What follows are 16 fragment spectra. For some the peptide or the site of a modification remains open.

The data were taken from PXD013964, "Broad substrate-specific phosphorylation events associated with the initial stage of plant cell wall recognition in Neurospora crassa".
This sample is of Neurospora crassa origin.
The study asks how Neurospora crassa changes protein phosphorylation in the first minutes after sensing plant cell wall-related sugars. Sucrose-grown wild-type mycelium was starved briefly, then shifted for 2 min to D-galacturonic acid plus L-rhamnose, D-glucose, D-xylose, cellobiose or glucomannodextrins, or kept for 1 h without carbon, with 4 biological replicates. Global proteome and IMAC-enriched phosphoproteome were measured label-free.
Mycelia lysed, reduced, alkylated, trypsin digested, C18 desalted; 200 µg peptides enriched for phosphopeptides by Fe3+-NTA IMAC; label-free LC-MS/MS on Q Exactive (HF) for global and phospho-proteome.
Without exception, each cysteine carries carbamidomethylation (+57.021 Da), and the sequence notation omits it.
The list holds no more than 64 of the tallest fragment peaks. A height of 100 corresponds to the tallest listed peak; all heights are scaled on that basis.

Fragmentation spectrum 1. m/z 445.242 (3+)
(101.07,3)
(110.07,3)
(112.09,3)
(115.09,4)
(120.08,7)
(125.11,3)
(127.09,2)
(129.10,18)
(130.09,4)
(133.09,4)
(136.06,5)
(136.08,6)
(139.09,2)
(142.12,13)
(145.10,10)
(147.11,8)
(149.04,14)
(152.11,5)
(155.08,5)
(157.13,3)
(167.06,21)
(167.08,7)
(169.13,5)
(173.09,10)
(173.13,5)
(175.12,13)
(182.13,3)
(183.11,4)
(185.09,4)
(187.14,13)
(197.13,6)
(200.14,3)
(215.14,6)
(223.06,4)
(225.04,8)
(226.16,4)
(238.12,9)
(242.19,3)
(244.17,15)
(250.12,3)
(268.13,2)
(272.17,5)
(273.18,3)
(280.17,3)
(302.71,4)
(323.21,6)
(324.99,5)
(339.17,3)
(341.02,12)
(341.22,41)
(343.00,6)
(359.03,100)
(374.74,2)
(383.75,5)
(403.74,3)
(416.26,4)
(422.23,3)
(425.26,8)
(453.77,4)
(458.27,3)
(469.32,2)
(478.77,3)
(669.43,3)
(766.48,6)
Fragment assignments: y1 +K 147.11 | y2 +P 244.17 | y3 +P 341.22 | y4 +K 469.32 | y6 +SL 669.43 | y7 +P 766.48 | y7++ 383.75 | b2 +LT 215.14 | y1-H2O 129.10 | y1-NH3 130.09 | y2-H2O 226.16 | y3-H2O 323.21 | y7-H2O++ 374.74 | y8-H3PO4++ 425.26 | b2-H2O 197.13 | a2 187.14
Best hit: LTATT[Phospho]PSLKPPK - 95%
Backbone bonds with an ion: 7 of 11

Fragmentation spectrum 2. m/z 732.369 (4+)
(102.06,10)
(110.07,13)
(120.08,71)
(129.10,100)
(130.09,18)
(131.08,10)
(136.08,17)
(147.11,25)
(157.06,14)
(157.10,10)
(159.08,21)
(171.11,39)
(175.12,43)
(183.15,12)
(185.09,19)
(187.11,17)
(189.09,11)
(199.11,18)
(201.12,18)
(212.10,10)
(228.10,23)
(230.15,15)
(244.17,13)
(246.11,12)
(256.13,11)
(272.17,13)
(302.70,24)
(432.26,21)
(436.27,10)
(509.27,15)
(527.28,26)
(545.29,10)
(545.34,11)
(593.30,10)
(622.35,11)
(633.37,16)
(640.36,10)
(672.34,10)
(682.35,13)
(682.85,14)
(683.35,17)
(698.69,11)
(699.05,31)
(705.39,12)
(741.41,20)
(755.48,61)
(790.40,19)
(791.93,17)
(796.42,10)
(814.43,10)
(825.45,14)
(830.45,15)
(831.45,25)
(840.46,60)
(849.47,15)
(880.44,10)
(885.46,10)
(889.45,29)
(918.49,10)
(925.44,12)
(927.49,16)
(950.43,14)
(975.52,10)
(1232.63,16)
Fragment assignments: -
Best hit: no reliable match

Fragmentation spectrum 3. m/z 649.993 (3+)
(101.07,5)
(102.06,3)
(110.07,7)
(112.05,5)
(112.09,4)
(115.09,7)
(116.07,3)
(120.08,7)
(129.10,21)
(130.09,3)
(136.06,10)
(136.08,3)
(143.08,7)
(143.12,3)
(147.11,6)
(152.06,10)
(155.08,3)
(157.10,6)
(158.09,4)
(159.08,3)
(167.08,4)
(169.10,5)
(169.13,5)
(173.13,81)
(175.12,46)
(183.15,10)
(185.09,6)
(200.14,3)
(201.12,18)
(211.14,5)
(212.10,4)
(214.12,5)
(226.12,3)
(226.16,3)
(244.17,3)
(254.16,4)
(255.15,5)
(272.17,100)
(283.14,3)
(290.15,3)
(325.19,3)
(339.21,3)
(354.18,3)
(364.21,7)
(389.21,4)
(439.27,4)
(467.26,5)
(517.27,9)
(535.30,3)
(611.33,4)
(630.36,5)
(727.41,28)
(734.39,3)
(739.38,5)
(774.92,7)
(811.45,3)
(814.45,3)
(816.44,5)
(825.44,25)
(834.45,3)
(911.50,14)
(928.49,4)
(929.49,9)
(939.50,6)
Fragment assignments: y1 +R 175.12 | y2 +D 290.15 | y3 +V 389.21 | y4 +Q 517.27 | y5 +I 630.36 | y6 +P 727.41 | y6++ 364.21 | y8 +PS 911.50 | b2 +SL 201.12 | y1-NH3 158.09 | y14-H3PO4++ 774.92 | y15-H3PO4++ 825.44 | b6-H2O 611.33 | b9-H3PO4 939.50 | a2 173.13 | internal PS-CO 157.10 | internal TG 159.08 | internal PS-H2O 167.08 | internal PI-CO 183.15 | internal PS 185.09 | internal PI 211.14 | internal QP 226.12 | internal PIQ 339.21 | Q immonium 101.07 | R-NH3 immonium 112.09
Best hit: SLTGNRLS[Phospho]QPSPIQVDR - 90%; SLT[Phospho]GNRLSQPSPIQVDR - 10%
Positional isomers that this scan does not fully resolve.
Backbone bonds with an ion: 8 of 16

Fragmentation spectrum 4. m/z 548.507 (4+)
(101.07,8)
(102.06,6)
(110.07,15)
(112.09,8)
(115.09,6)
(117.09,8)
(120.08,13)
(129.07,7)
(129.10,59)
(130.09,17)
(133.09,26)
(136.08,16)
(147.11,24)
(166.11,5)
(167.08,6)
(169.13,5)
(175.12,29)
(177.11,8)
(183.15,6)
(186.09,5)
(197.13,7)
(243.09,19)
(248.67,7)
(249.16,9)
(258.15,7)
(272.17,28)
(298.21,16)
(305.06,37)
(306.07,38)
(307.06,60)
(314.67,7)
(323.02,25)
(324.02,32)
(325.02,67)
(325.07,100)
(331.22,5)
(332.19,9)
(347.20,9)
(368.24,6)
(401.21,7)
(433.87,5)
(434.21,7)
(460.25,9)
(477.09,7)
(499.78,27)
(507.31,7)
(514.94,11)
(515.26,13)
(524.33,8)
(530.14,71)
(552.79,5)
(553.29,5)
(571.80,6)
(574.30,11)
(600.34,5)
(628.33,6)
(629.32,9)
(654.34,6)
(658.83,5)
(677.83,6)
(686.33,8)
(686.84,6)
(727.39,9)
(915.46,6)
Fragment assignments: -
Best hit: unknown

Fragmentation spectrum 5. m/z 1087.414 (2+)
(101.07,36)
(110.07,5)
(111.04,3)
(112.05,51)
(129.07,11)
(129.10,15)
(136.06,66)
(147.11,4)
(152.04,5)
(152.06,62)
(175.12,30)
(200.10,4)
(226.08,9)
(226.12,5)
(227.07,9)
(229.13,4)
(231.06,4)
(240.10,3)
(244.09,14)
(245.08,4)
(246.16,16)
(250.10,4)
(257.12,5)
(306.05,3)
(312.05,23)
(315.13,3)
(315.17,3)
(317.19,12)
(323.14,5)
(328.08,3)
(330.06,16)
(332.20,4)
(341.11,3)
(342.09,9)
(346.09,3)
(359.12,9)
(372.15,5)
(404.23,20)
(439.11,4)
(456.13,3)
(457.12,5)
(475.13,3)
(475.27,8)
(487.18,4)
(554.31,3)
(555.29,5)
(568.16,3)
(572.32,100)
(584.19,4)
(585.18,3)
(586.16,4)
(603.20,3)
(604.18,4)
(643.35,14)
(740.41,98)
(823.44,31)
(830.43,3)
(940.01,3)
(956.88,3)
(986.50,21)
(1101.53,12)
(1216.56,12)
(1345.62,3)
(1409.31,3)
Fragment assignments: y1 +R 175.12 | y2 +A 246.16 | y3 +A 317.19 | y4 +S 404.23 | y5 +A 475.27 | y6 +P 572.32 | y7 +A 643.35 | y8 +P 740.41 | b2 +GA 129.07 | b3 +Q 257.12 | b4 +D 372.15 | b5 +D 487.18 | y6-H2O 554.31 | y6-NH3 555.29 | y9-H3PO4 823.44 | y10-H3PO4 986.50 | y11-H3PO4 1101.53 | y12-H3PO4 1216.56 | b3-NH3 240.10 | b6-H2O 584.19 | b6-NH3 585.18 | a2 101.07 | a3 229.13 | internal AQ 200.10 | internal DE-H2O 227.07 | internal DD 231.06 | internal QD 244.09 | internal DE 245.08 | internal AQD 315.13 | internal DDD 346.09 | internal QDD 359.12 | internal DDDE 475.13
Best hit: GAQDDDEEDDYT[Phospho]PAPASAAR - 99%
Backbone bonds with an ion: 12 of 19

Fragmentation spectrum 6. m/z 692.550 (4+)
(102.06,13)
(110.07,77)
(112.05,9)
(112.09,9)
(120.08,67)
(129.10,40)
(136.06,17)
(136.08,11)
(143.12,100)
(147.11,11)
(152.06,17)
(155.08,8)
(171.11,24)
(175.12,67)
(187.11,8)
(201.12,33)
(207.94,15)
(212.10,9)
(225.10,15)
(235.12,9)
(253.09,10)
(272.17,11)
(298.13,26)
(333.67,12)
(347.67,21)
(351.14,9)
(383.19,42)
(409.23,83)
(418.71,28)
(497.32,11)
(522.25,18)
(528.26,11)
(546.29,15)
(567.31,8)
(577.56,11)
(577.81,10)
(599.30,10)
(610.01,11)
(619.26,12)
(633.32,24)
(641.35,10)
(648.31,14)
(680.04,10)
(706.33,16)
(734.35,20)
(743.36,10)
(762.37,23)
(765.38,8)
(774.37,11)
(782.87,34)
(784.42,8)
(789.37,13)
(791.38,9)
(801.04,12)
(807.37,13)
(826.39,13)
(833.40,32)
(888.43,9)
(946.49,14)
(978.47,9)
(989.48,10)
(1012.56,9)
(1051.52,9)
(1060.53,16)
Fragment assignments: y1 +R 175.12 | y3 +PH 409.23 | y4 +H 546.29 | y5 +S 633.32 | y6 +E 762.37 | y7 +A 833.40 | y8 +L 946.49 | y9 +N 1060.53 | y10++ +H 599.30 | b2 +GL 171.11 | y9-NH3++ 522.25 | y14-H3PO4++ 734.35 | y15-H3PO4++ 782.87 | y16-H3PO4++ 826.39 | b8-H3PO4 706.33 | b9-H3PO4 807.37 | a2 143.12 | internal PG 155.08 | internal LS 201.12 | internal PGG 212.10 | internal SH 225.10 | internal HP 235.12 | E immonium 102.06 | H immonium 110.07 | R-NH3 immonium 112.09
Best hit: GLGSS[Phospho]HGQTLSPGGS[Phospho]SHNLAESHPHR - 20%; GLGS[Phospho]SHGQTLSPGGS[Phospho]SHNLAESHPHR - 20%; GLGSS[Phospho]HGQTLSPGGSS[Phospho]HNLAESHPHR - 15%; GLGS[Phospho]SHGQTLSPGGSS[Phospho]HNLAESHPHR - 15%
Positional isomers that this scan does not fully resolve.

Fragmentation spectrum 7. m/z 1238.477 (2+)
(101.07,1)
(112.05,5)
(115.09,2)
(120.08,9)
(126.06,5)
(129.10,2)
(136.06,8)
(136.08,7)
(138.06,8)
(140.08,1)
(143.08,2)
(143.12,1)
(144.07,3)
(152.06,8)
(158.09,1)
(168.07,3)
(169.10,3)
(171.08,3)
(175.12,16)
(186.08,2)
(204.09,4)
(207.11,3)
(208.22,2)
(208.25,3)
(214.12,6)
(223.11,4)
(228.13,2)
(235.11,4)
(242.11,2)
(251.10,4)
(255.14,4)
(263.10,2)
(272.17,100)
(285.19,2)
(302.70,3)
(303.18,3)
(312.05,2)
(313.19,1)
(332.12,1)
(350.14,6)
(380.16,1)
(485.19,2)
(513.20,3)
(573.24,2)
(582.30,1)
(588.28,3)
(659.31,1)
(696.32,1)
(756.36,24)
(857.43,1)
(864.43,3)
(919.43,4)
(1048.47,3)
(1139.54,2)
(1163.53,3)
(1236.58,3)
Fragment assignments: -
Best hit: unidentified

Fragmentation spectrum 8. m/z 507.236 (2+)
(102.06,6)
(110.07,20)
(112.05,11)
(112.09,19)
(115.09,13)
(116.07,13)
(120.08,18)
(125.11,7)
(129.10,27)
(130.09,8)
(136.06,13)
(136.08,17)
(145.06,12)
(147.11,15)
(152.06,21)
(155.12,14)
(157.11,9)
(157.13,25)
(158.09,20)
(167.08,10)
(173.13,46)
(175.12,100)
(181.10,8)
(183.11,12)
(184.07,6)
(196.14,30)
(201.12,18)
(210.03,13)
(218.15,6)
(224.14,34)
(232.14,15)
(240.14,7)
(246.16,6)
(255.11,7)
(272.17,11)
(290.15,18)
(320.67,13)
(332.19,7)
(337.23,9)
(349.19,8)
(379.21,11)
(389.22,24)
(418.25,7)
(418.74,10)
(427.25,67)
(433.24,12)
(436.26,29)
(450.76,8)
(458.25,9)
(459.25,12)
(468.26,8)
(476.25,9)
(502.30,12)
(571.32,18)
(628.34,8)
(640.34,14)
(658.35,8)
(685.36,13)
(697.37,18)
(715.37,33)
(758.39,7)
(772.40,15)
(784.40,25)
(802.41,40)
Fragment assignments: y1 +R 175.12 | y2 +D 290.15 | y3 +V 389.22 | y4 +L 502.30 | b2 +LS 201.12 | y1-H2O 157.11 | y1-NH3 158.09 | y5-H3PO4 571.32 | y6-H3PO4 658.35 | y7-H3PO4 715.37 | y8-H3PO4 802.41 | b2-H2O 183.11 | b3-H2O 240.14 | a2 173.13 | precursor-H3PO4++ 458.25 | R-NH3 immonium 112.09
Best hit: LSGSS[Phospho]LVDR - 90%; LSGS[Phospho]SLVDR - 10%
Positional isomers that this scan does not fully resolve.
Backbone bonds with an ion: 5 of 8

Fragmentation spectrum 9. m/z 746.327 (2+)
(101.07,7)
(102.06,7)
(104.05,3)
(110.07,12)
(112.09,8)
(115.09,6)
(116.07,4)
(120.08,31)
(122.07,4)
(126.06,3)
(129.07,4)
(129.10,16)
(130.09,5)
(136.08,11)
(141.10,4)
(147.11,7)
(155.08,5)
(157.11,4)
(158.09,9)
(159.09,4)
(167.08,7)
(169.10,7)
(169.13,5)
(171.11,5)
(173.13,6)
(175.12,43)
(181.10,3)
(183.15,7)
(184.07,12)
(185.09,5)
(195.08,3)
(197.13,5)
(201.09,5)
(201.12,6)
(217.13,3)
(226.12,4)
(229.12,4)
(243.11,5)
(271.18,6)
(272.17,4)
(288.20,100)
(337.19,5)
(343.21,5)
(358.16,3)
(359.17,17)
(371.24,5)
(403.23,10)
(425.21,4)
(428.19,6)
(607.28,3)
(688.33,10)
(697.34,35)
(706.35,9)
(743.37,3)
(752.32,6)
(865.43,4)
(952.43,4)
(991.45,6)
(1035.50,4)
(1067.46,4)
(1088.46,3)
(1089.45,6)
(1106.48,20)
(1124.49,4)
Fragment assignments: y1 +R 175.12 | y2 +L 288.20 | y3 +D 403.23 | b3 +RSD 359.17 | y1-H2O 157.11 | y1-NH3 158.09 | y2-NH3 271.18 | y9-H3PO4 1035.50 | b4-H3PO4 428.19 | b9-H3PO4 991.45 | b10-H3PO4 1106.48 | precursor-H3PO4++ 697.34 | internal LD-CO 201.12 | internal LD 229.12 | R-NH3 immonium 112.09 | F immonium 120.08
Best hit: RSDS[Phospho]TSFLDDLR - 75%; RSDST[Phospho]SFLDDLR - 15%; RSDSTS[Phospho]FLDDLR - 10%
Positional isomers that this scan does not fully resolve.

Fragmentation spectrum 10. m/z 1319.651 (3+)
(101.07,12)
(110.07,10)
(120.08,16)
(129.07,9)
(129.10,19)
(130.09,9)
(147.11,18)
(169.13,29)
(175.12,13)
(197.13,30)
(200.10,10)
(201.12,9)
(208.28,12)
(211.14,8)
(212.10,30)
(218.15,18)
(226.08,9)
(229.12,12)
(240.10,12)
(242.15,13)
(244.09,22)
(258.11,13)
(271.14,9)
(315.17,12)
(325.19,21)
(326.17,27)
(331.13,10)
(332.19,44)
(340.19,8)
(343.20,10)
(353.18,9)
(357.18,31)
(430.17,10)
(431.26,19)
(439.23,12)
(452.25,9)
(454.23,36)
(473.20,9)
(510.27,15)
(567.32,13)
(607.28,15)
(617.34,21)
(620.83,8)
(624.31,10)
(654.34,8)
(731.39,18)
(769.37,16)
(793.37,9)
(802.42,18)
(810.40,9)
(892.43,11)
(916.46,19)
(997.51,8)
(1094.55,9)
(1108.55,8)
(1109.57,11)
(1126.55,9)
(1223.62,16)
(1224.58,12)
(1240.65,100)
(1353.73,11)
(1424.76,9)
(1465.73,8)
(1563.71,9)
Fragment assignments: -
Best hit: not identified

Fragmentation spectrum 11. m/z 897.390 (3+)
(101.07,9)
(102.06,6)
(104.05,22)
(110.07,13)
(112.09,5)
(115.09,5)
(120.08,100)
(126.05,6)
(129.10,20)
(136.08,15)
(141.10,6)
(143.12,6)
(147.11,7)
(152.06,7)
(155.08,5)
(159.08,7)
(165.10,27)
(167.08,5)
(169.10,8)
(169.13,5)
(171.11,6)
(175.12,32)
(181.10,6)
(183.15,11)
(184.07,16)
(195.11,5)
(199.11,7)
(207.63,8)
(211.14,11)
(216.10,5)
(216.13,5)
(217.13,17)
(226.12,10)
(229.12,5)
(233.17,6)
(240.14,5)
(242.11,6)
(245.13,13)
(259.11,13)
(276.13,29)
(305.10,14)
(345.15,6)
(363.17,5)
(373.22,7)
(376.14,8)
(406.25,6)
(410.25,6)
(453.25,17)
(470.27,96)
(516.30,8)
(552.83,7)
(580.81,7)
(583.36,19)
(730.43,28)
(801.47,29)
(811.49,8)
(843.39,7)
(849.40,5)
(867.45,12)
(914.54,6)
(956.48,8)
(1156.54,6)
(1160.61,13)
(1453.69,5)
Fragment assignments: -
Best hit: unidentified

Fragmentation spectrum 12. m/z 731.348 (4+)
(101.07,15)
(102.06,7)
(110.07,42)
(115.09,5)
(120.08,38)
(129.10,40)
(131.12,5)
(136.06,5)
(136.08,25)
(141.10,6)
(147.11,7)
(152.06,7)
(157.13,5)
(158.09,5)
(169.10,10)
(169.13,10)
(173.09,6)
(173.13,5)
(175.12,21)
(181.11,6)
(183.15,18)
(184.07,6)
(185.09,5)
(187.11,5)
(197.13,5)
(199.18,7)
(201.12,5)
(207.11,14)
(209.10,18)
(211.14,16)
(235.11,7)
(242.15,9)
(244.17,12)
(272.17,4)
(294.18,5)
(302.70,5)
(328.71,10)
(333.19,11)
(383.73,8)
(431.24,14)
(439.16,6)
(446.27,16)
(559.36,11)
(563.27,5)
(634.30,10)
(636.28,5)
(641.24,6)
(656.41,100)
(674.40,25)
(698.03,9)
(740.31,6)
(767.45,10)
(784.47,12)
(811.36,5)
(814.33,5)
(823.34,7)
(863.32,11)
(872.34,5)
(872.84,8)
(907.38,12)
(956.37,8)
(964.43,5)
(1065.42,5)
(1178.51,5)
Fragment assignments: -
Best hit: unidentified

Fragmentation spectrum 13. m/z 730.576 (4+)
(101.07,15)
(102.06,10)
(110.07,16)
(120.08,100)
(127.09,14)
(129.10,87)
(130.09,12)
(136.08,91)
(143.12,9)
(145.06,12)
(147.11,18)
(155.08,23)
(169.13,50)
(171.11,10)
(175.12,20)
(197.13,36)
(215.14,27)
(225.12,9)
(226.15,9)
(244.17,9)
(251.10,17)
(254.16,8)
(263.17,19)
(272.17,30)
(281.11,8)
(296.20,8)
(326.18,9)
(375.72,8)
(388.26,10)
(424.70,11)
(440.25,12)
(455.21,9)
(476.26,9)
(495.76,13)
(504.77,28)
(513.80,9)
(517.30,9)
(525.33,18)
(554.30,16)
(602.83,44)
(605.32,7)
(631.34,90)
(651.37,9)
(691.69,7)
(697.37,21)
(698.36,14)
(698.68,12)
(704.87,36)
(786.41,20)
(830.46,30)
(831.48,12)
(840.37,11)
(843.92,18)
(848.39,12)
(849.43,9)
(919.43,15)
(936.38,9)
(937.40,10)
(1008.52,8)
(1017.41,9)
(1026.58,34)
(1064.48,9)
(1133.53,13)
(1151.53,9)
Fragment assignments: -
Best hit: none found

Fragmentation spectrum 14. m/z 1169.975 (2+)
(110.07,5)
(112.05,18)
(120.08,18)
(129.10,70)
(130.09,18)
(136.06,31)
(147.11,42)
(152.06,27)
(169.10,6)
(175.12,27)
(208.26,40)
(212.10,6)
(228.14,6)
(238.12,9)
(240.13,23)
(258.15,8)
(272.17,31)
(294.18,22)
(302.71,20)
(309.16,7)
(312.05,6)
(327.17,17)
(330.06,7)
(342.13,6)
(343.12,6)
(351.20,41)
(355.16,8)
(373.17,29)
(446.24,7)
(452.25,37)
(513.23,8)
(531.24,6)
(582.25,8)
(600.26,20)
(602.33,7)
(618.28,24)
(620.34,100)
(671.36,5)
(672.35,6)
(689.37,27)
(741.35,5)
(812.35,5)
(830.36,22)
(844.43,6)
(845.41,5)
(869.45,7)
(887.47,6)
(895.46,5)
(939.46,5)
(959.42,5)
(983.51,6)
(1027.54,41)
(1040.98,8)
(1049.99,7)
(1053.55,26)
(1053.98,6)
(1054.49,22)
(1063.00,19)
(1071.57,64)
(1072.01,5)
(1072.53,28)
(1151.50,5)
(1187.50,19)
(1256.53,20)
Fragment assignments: y1 +K 147.11 | y2 +F 294.18 | y3 +G 351.20 | y4 +T 452.25 | y6 +PA 620.34 | b2 +KE 258.15 | b3 +D 373.17 | b5 +GT 531.24 | b6 +S 618.28 | b8 +PD 830.36 | b11 +ELD 1187.50 | y1-H2O 129.10 | y1-NH3 130.09 | y6-H2O 602.33 | y7-H3PO4 689.37 | y9-H3PO4 887.47 | b2-H2O 240.13 | b3-H2O 355.16 | b5-H2O 513.23 | b6-H2O 600.26 | b8-H2O 812.35 | b12-H3PO4 1256.53 | internal PA 169.10 | internal PATG 327.17 | internal PDE 342.13 | F immonium 120.08
Best hit: KEDGTSPDELDS[Phospho]PTS[Phospho]PATGFK - 95%
Backbone bonds with an ion: 11 of 20

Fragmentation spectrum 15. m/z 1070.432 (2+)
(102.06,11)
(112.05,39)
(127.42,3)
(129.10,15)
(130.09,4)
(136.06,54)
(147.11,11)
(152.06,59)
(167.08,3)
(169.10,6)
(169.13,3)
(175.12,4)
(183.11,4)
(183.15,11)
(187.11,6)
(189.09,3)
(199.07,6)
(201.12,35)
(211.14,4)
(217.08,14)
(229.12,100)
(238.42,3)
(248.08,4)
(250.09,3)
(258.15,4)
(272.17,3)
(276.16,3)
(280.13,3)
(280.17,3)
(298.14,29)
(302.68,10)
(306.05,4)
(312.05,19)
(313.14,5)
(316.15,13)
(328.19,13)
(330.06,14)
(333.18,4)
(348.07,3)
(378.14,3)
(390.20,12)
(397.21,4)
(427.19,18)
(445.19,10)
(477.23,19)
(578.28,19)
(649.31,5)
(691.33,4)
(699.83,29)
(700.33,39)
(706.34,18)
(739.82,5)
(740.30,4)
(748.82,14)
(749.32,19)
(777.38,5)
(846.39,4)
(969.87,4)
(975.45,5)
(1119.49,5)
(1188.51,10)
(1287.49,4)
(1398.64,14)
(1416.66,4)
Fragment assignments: -
Best hit: none found

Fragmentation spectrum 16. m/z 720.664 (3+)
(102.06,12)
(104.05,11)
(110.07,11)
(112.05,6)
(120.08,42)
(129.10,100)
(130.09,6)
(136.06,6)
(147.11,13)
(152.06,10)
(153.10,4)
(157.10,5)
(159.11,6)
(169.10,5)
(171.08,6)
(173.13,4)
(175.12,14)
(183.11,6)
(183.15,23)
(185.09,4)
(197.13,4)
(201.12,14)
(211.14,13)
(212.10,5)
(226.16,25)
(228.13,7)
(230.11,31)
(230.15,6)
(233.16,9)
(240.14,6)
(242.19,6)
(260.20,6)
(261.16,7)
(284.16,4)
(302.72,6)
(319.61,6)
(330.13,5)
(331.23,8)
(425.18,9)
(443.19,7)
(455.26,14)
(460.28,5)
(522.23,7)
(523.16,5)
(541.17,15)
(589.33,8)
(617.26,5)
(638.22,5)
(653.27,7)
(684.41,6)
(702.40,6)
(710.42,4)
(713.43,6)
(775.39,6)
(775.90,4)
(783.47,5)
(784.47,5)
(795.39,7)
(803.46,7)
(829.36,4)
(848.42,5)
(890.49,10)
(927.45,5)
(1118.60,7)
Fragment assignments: y1 +K 147.11 | y2 +L 260.20 | y3 +A 331.23 | y4 +E 460.28 | y5 +E 589.33 | y6 +I 702.40 | y7 +T 803.46 | y8 +S 890.49 | y10 +DL 1118.60 | b5 541.17 | b6 +P 638.22 | y1-H2O 129.10 | y1-NH3 130.09 | y2-H2O 242.19 | y6-H2O 684.41 | b2-H3PO4 171.08 | b5-H3PO4 443.19 | b5-H2O 523.16 | internal EEA 330.13 | internal PMSSVD 617.26 | E immonium 102.06 | M immonium 104.05
Best hit: TS[Phospho]ASNPMSSVDLSTIEEALK - 70%; TSAS[Phospho]NPMSSVDLSTIEEALK - 15%; T[Phospho]SASNPMSSVDLSTIEEALK - 15%
Positional isomers that this scan does not fully resolve.